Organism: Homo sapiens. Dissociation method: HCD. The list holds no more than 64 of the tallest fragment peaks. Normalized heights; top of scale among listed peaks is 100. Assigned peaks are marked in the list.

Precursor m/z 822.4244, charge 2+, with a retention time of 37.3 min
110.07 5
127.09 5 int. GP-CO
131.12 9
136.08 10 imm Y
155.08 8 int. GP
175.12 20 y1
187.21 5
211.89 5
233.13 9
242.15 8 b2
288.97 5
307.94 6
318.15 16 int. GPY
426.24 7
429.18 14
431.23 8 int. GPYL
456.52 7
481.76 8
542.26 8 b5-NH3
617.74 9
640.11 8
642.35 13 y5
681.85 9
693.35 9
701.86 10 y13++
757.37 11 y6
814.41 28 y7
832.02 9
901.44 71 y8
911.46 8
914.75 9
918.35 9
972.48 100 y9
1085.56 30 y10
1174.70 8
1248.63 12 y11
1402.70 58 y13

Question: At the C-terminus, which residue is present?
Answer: Arginine, symbol R.

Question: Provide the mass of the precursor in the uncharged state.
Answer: From (m/z − 1.00728) × 2 we get 1642.834 Da.

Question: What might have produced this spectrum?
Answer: LQGPYLASGDQPLER
Confidence in the match: 0.99
Lower-ranked matches: none

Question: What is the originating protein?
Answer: Voltage-dependent L-type calcium channel subunit beta-1 (CACNB1, Q02641), residues 443 to 457.

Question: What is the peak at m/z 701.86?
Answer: Peak at m/z 701.86, assigned y13++: the last 13 residues (GPYLASGDQPLER), charge 2+.

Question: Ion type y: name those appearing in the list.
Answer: y1, y5, y6, y7, y8, y9, y10, y11 and y13.